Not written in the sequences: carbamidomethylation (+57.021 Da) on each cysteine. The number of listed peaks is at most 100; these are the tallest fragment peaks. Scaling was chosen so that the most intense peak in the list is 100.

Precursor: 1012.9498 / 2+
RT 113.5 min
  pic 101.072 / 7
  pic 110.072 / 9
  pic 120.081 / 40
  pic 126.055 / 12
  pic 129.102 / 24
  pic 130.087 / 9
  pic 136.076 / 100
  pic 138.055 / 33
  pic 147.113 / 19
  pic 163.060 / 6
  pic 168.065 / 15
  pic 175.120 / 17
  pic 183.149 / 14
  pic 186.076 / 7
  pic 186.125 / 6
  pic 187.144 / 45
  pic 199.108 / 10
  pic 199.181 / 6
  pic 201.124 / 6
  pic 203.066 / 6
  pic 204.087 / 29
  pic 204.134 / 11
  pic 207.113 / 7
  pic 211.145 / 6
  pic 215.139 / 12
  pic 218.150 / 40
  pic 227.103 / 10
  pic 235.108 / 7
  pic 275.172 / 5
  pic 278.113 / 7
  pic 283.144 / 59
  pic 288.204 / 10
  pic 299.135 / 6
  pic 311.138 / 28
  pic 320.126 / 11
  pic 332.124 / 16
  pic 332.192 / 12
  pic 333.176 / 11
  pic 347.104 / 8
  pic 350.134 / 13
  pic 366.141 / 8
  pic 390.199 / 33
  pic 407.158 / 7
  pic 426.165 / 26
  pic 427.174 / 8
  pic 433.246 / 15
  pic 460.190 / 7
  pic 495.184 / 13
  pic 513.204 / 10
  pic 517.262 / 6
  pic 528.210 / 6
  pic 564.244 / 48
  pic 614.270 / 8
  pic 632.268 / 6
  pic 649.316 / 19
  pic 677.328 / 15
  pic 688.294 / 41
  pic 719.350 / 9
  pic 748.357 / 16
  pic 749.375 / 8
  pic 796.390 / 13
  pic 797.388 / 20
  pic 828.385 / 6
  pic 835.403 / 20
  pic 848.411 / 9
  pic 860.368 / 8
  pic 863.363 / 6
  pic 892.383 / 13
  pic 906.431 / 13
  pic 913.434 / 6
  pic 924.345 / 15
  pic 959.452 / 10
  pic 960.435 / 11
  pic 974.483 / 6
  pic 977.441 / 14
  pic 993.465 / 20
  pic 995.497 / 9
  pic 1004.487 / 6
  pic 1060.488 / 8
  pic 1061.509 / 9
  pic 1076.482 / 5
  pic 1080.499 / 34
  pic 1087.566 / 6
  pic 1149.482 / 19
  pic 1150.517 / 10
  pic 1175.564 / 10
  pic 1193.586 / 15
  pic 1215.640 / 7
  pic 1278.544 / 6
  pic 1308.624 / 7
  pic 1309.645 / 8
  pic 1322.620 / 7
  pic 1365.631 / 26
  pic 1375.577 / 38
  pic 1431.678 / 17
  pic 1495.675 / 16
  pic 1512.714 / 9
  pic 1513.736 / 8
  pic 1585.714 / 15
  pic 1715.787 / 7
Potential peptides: no peptide assigned

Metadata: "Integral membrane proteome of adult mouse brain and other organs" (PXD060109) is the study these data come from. Sample source (organism): Mus musculus. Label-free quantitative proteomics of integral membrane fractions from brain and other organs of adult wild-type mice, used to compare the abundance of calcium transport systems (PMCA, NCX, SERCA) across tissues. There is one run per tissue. Sample conditions: genotype: wild type; material: lung; extract: integral membrane fraction (carbonate-extracted); time: adult. Enzyme: trypsin.